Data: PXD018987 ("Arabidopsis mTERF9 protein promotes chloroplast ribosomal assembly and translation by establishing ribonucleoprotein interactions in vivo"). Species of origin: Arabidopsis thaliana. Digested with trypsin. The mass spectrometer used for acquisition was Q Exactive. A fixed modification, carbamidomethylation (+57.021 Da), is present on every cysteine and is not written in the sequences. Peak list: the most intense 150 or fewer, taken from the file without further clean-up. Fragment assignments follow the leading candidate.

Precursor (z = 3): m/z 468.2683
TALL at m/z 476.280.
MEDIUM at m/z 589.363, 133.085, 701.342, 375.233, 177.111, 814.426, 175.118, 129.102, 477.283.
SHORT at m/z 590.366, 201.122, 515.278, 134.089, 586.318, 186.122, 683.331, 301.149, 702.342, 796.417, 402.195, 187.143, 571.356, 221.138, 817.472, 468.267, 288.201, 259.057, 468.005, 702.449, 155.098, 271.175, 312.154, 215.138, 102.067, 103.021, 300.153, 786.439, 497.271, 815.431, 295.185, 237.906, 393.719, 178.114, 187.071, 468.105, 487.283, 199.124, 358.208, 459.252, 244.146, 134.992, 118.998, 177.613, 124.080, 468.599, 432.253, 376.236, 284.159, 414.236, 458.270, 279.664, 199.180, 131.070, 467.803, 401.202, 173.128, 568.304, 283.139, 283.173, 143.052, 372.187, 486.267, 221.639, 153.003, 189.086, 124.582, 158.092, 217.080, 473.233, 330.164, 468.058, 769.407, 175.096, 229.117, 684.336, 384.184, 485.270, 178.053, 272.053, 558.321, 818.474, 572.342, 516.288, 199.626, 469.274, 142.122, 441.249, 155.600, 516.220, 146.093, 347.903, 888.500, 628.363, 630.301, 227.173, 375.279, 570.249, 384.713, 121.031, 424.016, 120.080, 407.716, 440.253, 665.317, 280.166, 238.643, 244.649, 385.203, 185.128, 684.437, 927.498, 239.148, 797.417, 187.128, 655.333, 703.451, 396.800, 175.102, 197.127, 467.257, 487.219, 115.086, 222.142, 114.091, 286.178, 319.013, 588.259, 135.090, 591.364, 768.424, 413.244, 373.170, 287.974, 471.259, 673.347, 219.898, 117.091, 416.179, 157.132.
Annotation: 175.118 [y1 +R]; 288.201 [y2 +I]; 375.233 [y3 +S]; 476.280 [y4 +T]; 238.643 [y4++]; 589.363 [y5 +I]; 295.185 [y5++]; 702.449 [y6 +I]; 817.472 [y7 +D]; 888.500 [y8 +A]; 186.122 [b2 +GK]; 301.149 [b3 +D]; 402.195 [b4 +T]; 515.278 [b5 +I]; 586.318 [b6 +A]; 701.342 [b7 +D]; 814.426 [b8 +I]; 407.716 [b8++]; 158.092 [y1-NH3]; 271.175 [y2-NH3]; 358.208 [y3-NH3]; 458.270 [y4-H2O]; 459.252 [y4-NH3]; 571.356 [y5-H2O]; 572.342 [y5-NH3]; 286.178 [y5-H2O++]; 684.437 [y6-H2O]; 283.139 [b3-H2O]; 384.184 [b4-H2O]; 497.271 [b5-H2O]; 568.304 [b6-H2O]; 683.331 [b7-H2O]; 796.417 [b8-H2O]; 487.283 [a5]; 558.321 [a6]; 673.347 [a7]; 468.267 [prec+++]; 157.132 [internal-IA-CO]; 173.128 [internal-SI-CO]; 185.128 [internal-IA]; 187.071 [internal-AD]; 187.143 [internal-TI-CO]; 189.086 [internal-TS]; 197.127 [internal-TI-H2O]; 199.180 [internal-II-CO]; 201.122 [internal-SI]; 215.138 [internal-TI]; 217.080 [internal-DT]; 227.173 [internal-II]; 229.117 [internal-DI]; 300.153 [internal-IAD]; 312.154 [internal-DTI-H2O]; 330.164 [internal-DTI]; 401.202 [internal-DTIA]; 376.236 [y3 isotope]; 468.599 [prec+++ isotope]; 477.283 [y4 isotope]; 590.366 [y5 isotope]; 591.364 [y5 2nd isotope]; 684.336 [b7-H2O isotope]; 702.342 [b7 isotope]; 703.451 [y6 isotope]; 797.417 [b8-H2O isotope]; 815.431 [b8 isotope]; 818.474 [y7 isotope]
Match: GKDTIADIITSIR
Est. probability: 99%
Other candidates: n/a
Formula: C60H107N17O21; Theoretical neutral mass: 1401.7827 Da; Precursor mass error: +0.2 ppm; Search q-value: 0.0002; Source protein: Small ribosomal subunit protein uS8c (rps8, P56801); Organism: Arabidopsis thaliana; Order not fixed by the main ion series: G1-K2